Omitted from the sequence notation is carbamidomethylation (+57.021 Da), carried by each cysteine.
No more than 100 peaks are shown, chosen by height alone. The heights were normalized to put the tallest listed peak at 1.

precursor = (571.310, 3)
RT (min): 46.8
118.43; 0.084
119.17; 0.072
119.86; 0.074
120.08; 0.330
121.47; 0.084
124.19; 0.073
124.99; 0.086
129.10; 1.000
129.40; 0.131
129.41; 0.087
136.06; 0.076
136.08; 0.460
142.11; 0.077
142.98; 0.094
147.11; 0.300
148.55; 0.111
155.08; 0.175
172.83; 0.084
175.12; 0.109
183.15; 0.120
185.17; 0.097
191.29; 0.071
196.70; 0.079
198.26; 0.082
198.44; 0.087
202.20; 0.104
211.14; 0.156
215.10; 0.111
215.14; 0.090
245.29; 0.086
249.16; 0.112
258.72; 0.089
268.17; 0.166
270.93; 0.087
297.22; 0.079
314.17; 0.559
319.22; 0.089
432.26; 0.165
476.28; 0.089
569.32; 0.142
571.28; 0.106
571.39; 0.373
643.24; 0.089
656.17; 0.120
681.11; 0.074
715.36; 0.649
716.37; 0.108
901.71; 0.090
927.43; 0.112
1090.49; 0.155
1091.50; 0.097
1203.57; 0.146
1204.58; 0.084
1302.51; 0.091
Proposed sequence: KGPLIIYNEDHGVTR
Estimated confidence: 0.99
Could also be: none
Intensity explained: 19%
Bonds covered: 6 of 14
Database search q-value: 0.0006
Measured neutral mass: 1710.908 Da
Matched peaks: 136.08: imm. Y, 175.12: y_1, 268.17: internal GPL, 432.26: y_4, 569.32: y_5, 927.43: y_8, 1090.49: y_9, 1091.50: y_9 iso1, 1203.57: y_10, 1204.58: y_10 iso1

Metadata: The proteins were cleaved with trypsin. Instrument of acquisition: Q Exactive.